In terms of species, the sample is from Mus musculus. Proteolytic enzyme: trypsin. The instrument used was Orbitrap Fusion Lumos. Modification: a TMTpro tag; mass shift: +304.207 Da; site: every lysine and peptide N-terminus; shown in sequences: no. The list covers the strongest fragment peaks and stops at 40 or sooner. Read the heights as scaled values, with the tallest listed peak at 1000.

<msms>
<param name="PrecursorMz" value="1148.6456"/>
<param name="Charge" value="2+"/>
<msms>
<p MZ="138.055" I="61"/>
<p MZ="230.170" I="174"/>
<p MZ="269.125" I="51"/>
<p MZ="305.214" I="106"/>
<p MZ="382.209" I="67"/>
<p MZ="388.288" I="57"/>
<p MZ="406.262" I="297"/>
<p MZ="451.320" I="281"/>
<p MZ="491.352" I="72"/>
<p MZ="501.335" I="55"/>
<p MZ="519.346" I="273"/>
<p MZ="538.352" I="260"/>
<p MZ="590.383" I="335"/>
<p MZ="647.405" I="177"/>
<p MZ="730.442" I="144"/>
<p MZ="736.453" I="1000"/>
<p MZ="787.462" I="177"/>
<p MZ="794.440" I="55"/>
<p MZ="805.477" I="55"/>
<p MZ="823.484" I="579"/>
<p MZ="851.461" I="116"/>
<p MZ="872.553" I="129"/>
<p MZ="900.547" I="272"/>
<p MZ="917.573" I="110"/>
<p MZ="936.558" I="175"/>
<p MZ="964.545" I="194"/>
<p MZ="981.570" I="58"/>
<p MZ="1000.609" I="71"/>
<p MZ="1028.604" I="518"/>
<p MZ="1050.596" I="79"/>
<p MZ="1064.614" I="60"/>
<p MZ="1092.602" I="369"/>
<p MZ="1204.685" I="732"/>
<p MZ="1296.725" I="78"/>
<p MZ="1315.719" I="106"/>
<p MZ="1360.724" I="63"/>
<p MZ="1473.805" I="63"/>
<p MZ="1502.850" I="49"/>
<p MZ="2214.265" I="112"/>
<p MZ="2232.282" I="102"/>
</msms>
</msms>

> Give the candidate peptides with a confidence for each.
1. TLAGM(ox)GLQPGNISPTSK - very strong, 99%

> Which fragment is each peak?
int. PGN 269.13; tag ion 305.21; int. PGNI 382.21; b1 406.26; y1 451.32; a2 491.35; b2-18 501.34; b2 519.35; y2 538.35; b3 590.38; b4 647.41; b5-64 730.44; y4 736.45; b6-64 787.46; b5 794.44; y5-18 805.48; y5 823.48; b6 851.46; b7-64 900.55; b7 964.55; b8-64 1028.60; a8 1064.61; b8 1092.60; y9 1204.69; b11-64 1296.73; y10-17 1315.72; b11 1360.72; b12 1473.81; y12 1502.85